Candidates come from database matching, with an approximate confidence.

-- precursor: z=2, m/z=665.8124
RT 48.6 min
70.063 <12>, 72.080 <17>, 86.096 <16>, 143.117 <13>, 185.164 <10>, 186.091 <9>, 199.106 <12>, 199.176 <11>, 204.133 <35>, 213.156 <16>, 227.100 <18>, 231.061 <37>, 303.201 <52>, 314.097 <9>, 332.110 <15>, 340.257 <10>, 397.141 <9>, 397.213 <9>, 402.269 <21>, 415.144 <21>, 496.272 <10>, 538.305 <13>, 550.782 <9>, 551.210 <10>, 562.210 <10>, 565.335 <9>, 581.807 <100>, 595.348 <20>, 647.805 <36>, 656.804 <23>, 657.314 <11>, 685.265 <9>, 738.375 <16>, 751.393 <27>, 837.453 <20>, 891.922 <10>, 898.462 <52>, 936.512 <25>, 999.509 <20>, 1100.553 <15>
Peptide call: DDTTFDAYVVGK, 0.99
Error: +1.0 ppm | Explained intensity: 47% | Backbone bonds with an ion: 8 of 11 | Protein: Protein usf (L484_011926, W9QIC5) | Stretches of unproven order: D6-A7, G11-K12
Explained peaks: y3 (303.201) | y8 (898.462) | b2 (231.061) | y2 (204.133) | y7 (751.393) | p-H2O++ (656.804) | b4-H2O (415.144) | y4 (402.269) | y9 (999.509) | imm(V) (72.080) | b3 (332.110) | y10 (1100.553) | b5-H2O (562.210) | b3-H2O (314.097) | y5 (565.335) | y10++ (550.782)

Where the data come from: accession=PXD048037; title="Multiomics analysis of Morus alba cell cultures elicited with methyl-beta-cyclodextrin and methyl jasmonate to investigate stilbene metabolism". The sample under study is from Morus alba. Sample details: material: suspension culture cells; extract: total protein, phenol extraction, tryptic digest. Peptides were produced with trypsin as the protease. MS/MS on 6550 iFunnel Q-TOF LC/MS, fragmentation by CID.